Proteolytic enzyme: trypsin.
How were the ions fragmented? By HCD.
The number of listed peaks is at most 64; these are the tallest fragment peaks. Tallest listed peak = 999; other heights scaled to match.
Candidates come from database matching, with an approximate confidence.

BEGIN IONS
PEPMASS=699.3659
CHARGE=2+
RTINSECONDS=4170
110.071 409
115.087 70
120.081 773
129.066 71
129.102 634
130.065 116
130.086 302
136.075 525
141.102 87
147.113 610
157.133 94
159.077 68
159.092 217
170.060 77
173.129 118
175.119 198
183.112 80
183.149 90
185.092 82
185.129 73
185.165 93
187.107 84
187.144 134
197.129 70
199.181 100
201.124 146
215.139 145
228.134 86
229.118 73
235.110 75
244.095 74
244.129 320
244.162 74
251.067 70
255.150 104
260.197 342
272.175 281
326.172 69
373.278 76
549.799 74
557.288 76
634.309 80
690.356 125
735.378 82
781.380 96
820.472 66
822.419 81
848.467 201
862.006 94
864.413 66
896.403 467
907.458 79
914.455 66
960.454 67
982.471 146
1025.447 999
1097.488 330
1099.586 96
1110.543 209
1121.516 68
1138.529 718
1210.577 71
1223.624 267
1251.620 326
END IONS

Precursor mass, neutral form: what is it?
Neutral mass: 1396.717 Da; formula: (m/z − 1.00728) × 2.

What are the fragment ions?
120.081 immonium F | 129.102 y1-H2O | 130.086 y1-NH3 | 147.113 y1 | 159.092 immonium W | 235.110 int. FS | 260.197 y2 | 373.278 y3 | 634.309 b5 | 690.356 parent-H2O++ | 781.380 b6 | 896.403 b7 | 1025.447 b8 | 1138.529 b9 | 1223.624 a10 | 1251.620 b10

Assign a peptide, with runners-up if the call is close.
{"RWGFSFDEILK": "high"}

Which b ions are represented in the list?
b5, b6, b7, b8, b9 and b10.

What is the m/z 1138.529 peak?
The peak at m/z 1138.529 is b9: the first 9 residues (RWGFSFDEI), charge 1+.